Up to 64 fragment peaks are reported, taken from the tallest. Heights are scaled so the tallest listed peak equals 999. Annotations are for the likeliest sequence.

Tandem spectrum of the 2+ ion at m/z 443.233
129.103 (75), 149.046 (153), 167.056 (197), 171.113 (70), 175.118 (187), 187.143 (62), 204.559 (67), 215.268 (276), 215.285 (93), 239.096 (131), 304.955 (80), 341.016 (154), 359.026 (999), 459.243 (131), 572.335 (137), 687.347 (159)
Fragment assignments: 175.12 -> y1 | 687.35 -> y5 | 572.34 -> y4 | 459.24 -> y3 | 171.11 -> a2
Proposed sequence: TPDIHFR - 0.99
Share of listed intensity explained: 23% | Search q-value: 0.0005 | Order not fixed by the main ion series: T1-P2, H5-F6

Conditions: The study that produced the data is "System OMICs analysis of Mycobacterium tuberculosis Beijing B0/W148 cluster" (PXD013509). Sampled organism(s): Mycobacterium tuberculosis. Experimental condition: material: cells; medium: Middlebrook 7H9 with OADC; extract: whole-cell lysate, in-gel trypsin digest. Proteolysis: trypsin. What were the spectra measured on? Q Exactive.